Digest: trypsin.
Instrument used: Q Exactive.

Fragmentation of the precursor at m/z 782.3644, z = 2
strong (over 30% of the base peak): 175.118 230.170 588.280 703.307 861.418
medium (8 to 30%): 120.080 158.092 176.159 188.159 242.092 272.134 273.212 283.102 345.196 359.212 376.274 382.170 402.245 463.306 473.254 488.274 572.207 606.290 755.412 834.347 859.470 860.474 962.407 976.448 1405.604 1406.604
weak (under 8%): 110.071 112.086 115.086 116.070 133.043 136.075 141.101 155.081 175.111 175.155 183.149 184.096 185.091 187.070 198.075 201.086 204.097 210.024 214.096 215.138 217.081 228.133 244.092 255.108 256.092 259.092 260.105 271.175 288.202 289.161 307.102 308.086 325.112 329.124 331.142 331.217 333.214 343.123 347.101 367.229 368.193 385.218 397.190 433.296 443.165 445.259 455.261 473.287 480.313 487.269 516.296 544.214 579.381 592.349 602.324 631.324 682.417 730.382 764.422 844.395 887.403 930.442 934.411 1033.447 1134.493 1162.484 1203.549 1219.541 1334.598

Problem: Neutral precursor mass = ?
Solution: Using (m/z − 1.00728) × 2, the mass is 1562.714 Da.

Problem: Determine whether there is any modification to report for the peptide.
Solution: Yes; a TMT 6/10/11-plex tag on the N-terminus and deamidation on N4.

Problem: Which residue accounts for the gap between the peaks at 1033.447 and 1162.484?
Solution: gap=129.037; residue=glutamate (E); residue mass=129.043

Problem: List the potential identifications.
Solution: {"(+229.16)-DQDN(+0.98)MQAELNR": "99%"}

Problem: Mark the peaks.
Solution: 112.086 (immonium R-NH3) | 158.092 (y1-NH3) | 175.118 (y1) | 230.170 (cleaved tag) | 272.134 (y2-NH3) | 289.161 (y2) | 331.142 (int(MQA)) | 345.196 (b1) | 385.218 (y3-NH3) | 402.245 (y3) | 445.259 (a2) | 473.254 (b2) | 588.280 (b3) | 602.324 (y5) | 703.307 (b4) | 730.382 (y6) | 834.347 (b5) | 844.395 (y7-NH3) | 861.418 (y7) | 934.411 (a6) | 962.407 (b6) | 976.448 (y8) | 1033.447 (b7) | 1134.493 (a8) | 1162.484 (b8) | 1219.541 (y10)

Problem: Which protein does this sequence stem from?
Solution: Kinesin-1 heavy chain (KIF5B, P33176), residues 466 to 476.

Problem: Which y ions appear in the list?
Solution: y1, y2, y3, y5, y6, y7, y8 and y10.